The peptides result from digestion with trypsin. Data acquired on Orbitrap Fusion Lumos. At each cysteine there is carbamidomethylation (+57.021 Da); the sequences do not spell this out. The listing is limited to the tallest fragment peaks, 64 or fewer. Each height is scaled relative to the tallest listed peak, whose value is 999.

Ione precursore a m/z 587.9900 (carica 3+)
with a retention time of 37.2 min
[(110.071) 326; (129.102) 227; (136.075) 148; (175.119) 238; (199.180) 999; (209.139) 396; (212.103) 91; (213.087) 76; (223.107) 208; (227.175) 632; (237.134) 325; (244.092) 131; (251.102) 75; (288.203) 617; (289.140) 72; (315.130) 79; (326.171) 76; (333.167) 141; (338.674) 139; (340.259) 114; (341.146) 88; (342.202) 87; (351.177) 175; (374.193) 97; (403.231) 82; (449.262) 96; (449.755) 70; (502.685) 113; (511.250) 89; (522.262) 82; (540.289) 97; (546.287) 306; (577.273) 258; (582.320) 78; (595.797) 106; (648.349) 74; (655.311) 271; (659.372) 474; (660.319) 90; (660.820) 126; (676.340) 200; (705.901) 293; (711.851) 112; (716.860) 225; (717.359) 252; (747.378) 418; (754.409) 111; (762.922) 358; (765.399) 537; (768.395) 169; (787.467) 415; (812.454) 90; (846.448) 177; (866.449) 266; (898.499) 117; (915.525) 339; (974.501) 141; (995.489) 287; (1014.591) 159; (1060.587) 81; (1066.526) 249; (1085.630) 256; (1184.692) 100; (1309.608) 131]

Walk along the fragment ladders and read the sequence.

Neutral mass 1760.948 Da (precursor m/z 587.9900, 3+).

y series read C-terminus first; origin at water plus a proton (19.018):
y1 175.119: +156.101 = R
y2 288.203: +113.084 = L/I
y3 403.231: +115.028 = D
y4 540.289: +137.058 = H
y6 765.399: +225.110 = a gap (could be P + Q, in either order)
y7 866.449: +101.050 = T
y8 995.489: +129.040 = E
y9 1066.526: +71.037 = A
y11 1309.608: +243.082 = a gap (could be D + Q, or E + N, or G + W, in either order)
Interval from the last y ion to the full peptide (MH+): 452.35 = an unread stretch

b ladder, starting at 1.007 for a proton, read from the N-terminus:
b2 227.175: +226.168 = tentatively L/I + L/I
b3 340.259: +113.084 = L/I

b 340.259 plus y 1309.608 differs from the neutral mass plus two protons by 113.10 = L/I

These steps get as far as [gap 226.168]LL[gap 243.082]AET[gap 225.110]HDLR, leaving the gaps open. Read L as L or I.

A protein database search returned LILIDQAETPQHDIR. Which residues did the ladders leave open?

- LI: calculated 226.168, observed 226.168
- DQ: calculated 243.086, observed 243.082
- PQ: calculated 225.111, observed 225.110
The peptide's calculated mass is 1760.942 Da.

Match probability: 99%
Identified fragments: 110.071: imm(H) | 175.119: y1 | 199.180: a2 | 227.175: b2 | 244.092: DQ internal | 288.203: y2 | 315.130: DQA internal | 340.259: b3 | 342.202: LID internal | 403.231: y3 | 540.289: y4 | 655.311: y11^2+ | 711.851: y12^2+ | 765.399: y6 | 768.395: y13^2+ | 866.449: y7 | 995.489: y8 | 1066.526: y9 | 1309.608: y11
Further peaks fit a co-eluting peptide: HVNPEVAVQKLEELR, charge 3, m/z 587.66; its peaks: 237.134: b2 | 351.177: b3 | 546.287: y4 | 577.273: b5 | 659.372: y5 | 676.340: b6 | 747.378: b7 | 787.467: y6 | 846.448: b8 | 915.525: y7 | 974.501: b9 | 1014.591: y8 | 1085.630: y9 | 1184.692: y10